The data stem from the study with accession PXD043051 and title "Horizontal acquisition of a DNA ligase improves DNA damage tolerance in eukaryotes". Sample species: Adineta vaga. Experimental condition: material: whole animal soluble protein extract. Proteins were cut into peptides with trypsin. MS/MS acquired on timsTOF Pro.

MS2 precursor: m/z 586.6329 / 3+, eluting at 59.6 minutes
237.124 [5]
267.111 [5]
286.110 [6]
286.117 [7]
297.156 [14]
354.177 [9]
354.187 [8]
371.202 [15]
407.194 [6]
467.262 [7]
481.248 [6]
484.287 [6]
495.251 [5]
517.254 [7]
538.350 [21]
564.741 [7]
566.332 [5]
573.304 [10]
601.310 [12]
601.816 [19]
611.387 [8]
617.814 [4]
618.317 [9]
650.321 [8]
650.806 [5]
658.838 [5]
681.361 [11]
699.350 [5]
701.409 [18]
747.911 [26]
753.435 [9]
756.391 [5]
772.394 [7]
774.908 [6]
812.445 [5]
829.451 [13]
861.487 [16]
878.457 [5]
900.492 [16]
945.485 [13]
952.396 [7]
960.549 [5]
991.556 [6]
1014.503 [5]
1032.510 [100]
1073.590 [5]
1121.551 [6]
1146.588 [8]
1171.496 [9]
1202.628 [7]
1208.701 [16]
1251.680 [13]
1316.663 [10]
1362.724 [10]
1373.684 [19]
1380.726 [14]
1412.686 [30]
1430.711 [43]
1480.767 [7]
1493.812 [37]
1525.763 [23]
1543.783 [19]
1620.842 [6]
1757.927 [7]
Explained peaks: 538.35 = y4, 701.41 = y5, 945.49 = y7, 1032.51 = y8, 573.30 = y9++, 1202.63 = y10, 601.82 = y10++, 1316.66 = y11, 658.84 = y11++, 1373.68 = y12, 1430.71 = y13, 1543.78 = y14, 772.39 = y14++, 812.45 = y6-H2O, 1014.50 = y8-H2O, 650.32 = y11-NH3++, 1412.69 = y13-H2O, 1525.76 = y14-H2O, 286.12 = GGNG internal
First choice: DVLGGNGISDEYHIIR 0.99
Mods: none; Mass error: +1.4 ppm; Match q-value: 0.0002; Order taken from the database: D1-V2, D10-E11, H13-R16